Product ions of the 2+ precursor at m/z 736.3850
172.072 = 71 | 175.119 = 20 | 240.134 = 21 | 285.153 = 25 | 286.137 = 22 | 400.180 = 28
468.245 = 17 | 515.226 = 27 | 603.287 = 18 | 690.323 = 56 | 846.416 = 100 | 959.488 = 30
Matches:
1) NGLDLLGVSAPERM | almost certain, 99%
Modifications: none | Calculated mass: 1470.7501 Da | Backbone bonds with an ion: 7 of 13 | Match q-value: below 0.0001 | Observed mass: 1470.755 Da | Residues the ladder does not order: N1-G2, G7-V8, A10-M14
Peaks accounted for: y(5) (603.287), y(6) (690.323), y(8) (846.416), y(9) (959.488), b(2) (172.072), b(3) (285.153), b(4) (400.180), y(4)-NH3 (515.226), int GLD (286.137)

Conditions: The sample under study is from Microbacterium sp. LEw-1055. The sample: strain: Viu22. The protease used was trypsin. Spectra were acquired on Q Exactive HF.